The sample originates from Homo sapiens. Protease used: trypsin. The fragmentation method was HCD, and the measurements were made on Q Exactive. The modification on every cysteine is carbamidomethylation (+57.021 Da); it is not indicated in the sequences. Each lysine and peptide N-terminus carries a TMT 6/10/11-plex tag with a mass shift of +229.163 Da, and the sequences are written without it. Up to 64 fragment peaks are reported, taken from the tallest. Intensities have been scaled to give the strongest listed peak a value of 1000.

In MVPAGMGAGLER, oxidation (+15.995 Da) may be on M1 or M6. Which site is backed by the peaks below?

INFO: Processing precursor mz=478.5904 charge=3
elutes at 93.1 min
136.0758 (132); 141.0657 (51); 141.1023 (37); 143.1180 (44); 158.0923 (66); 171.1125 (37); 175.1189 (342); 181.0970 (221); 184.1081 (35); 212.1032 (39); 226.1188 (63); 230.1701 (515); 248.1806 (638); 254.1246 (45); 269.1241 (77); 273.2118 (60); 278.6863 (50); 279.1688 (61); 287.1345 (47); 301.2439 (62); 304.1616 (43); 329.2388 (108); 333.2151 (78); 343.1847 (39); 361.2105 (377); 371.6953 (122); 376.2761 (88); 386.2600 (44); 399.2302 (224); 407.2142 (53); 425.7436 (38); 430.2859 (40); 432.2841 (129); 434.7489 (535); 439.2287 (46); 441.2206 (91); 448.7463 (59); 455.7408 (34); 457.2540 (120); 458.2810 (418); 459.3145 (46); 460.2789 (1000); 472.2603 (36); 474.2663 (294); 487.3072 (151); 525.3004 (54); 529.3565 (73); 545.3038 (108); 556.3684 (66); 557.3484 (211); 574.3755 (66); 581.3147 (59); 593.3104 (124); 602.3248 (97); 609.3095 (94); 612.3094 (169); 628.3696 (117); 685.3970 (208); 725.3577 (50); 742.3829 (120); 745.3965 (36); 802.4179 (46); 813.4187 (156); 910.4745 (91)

With the modification at M6, the peptide reads MVPAGM(+15.99)GAGLER. Fits M6, not M1: b1 at 361.2105, b2 at 460.2789 and b5 at 685.3970.

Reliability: high, 90%
Peak assignments:
460.2789 → b2
230.1701 → tag ion
361.2105 → b1
175.1189 → y1
474.2663 → y4
399.2302 → y3-H2O
685.3970 → b5
813.4187 → y9-CH4SO
432.2841 → a2
742.3829 → y8-CH4SO
457.2540 → prec-CH4SO³⁺
628.3696 → b4
545.3038 → y5
602.3248 → y6
910.4745 → y10-CH4SO
333.2151 → a1
158.0923 → y1-NH3
226.1188 → int. PAG
287.1345 → y2-NH3
304.1616 → y2